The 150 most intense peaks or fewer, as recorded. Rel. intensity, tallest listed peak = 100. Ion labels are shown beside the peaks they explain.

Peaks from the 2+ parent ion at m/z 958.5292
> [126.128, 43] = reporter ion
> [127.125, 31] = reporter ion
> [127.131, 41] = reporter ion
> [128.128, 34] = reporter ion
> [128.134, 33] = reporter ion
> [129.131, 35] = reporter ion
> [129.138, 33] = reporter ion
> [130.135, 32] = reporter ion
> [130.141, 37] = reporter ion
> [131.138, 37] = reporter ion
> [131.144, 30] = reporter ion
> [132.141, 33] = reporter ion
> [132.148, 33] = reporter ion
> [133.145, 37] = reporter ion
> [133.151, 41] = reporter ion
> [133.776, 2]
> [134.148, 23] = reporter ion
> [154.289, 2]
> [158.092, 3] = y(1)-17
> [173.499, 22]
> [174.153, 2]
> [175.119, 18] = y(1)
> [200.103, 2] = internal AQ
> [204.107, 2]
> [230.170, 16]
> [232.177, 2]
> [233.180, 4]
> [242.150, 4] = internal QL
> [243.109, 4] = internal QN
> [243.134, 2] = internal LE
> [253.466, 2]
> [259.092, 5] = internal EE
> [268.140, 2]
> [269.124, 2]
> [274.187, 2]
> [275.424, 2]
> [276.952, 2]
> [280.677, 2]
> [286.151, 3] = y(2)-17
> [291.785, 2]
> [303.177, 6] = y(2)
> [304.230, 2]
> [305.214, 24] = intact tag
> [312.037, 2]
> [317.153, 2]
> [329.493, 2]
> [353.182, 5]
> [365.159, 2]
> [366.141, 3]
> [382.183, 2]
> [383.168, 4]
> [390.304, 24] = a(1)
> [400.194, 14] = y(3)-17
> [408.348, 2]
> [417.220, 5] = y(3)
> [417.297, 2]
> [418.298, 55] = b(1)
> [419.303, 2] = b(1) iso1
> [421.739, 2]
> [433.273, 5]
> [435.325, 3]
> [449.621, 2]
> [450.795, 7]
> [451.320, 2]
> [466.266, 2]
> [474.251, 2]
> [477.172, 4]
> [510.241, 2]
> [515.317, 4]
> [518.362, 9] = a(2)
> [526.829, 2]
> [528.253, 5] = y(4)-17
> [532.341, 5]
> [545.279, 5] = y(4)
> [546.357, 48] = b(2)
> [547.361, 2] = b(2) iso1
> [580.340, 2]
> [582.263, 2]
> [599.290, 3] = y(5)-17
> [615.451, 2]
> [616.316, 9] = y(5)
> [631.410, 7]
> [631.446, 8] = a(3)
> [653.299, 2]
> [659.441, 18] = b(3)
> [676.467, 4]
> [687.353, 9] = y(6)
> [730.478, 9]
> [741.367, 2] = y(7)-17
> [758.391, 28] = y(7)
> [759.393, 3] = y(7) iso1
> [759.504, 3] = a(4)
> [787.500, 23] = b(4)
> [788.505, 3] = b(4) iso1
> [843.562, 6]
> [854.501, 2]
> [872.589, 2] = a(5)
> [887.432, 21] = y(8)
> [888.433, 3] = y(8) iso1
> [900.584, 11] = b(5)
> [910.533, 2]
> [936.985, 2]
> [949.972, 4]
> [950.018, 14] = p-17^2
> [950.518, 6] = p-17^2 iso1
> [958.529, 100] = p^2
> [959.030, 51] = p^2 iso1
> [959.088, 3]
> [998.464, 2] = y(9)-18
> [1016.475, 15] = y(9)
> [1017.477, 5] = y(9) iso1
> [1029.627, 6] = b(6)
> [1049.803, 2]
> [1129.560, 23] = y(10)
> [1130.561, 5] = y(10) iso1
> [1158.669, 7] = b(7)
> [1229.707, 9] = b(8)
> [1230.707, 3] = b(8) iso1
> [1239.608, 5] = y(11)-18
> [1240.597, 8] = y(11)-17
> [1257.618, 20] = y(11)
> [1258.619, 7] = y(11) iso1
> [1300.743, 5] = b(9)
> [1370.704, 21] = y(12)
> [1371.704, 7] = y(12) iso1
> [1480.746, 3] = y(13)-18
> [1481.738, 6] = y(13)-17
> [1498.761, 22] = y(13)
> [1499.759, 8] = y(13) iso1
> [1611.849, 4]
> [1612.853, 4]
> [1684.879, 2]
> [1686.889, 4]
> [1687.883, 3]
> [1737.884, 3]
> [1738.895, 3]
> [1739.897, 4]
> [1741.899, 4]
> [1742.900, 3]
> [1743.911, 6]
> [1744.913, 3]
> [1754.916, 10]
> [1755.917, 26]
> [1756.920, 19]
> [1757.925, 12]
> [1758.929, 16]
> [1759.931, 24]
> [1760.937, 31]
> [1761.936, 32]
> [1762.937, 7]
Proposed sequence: [TMTpro]-LQLQLEEAAAQNQR [0.99]
Modifications: a TMTpro tag on the N-terminus; Elemental formula: C75[13C]7H139N23[15N]2O27; Monoisotopic mass: 1915.0448 Da; Precursor error: -0.5 ppm; Matched intensity: 76%; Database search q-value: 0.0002; Observed mass: 1915.044 Da; Order taken from the database: none

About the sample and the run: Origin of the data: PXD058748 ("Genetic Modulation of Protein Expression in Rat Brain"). Source species: Rattus norvegicus. Experimental condition: material: whole brain. Peptides were generated by digestion with trypsin. The measurements used Orbitrap Fusion as the mass spectrometer and HCD for fragmentation.